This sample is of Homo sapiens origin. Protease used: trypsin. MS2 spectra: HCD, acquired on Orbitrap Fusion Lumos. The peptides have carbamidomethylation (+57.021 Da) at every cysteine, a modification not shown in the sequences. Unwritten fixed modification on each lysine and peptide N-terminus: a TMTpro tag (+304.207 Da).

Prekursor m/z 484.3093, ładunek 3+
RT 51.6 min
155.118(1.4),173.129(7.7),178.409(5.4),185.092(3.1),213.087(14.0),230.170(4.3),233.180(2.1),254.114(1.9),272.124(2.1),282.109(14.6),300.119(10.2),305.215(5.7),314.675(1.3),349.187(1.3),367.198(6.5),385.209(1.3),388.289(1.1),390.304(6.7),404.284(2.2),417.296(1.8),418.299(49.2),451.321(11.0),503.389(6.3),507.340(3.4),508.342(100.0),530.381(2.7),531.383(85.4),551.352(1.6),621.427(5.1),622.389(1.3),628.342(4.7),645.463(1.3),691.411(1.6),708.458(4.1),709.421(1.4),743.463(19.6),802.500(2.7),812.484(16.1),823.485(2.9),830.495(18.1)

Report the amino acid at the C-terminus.
Lysine, written K.

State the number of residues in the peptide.
8 residues in total.

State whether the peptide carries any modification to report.
Nope.

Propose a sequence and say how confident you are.
* LIPDSIGK: 99%

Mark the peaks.
508.34 → y2
531.38 → b2
418.30 → b1
743.46 → b4
830.50 → b5
812.48 → b5-H2O
282.11 → int(PDS-H2O)
213.09 → int(PD)
451.32 → y1
300.12 → int(PDS)
390.30 → a1
503.39 → a2
305.22 → intact tag
621.43 → y3
708.46 → y4
185.09 → int(PD-CO)
823.49 → y5
802.50 → a5

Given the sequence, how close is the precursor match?
The calculated m/z is 484.3090, so the error is +0.6 ppm.

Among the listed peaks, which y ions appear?
y1, y2, y3, y4 and y5.